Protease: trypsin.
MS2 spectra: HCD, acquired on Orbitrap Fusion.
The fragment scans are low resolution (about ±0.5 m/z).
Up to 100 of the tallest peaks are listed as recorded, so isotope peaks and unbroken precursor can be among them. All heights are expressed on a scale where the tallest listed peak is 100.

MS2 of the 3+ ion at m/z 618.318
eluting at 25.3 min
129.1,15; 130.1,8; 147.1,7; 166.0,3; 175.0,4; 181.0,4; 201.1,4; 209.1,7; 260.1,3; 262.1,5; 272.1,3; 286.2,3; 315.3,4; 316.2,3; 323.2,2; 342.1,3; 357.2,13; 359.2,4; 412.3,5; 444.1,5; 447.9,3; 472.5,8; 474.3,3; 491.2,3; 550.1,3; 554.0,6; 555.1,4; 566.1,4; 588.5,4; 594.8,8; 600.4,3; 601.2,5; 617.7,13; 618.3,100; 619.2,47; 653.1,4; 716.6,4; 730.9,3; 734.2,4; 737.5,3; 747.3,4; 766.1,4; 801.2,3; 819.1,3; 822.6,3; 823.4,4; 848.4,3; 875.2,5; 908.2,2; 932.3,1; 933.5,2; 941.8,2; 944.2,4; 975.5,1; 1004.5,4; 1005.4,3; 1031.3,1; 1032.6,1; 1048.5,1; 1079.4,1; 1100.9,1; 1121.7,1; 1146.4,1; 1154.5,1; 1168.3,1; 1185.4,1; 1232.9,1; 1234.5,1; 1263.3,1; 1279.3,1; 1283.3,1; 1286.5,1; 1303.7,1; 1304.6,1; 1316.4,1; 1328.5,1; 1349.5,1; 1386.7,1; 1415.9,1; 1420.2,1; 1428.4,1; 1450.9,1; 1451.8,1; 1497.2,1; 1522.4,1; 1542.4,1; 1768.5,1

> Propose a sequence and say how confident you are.
#1 AHNVQADLEKTQEELK, probability 99%

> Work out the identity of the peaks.
147.1 y1; 260.1 y2; 747.3 y6; 1004.5 y8; 1303.7 y11; 716.6 y12^2+; 766.1 y13^2+; 823.4 y14^2+; 594.8 y15^3+; 209.1 b2; 323.2 b3; 554.0 b10^2+; 129.1 y1-H2O; 1286.5 y11-NH3; 181.0 a2; 1005.4 y8 13C; 1304.6 y11 13C

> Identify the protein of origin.
MGC114910 protein (MGC114910, Q4V7Z2), residues 449 to 464 (other genes whose proteins hold it: 2).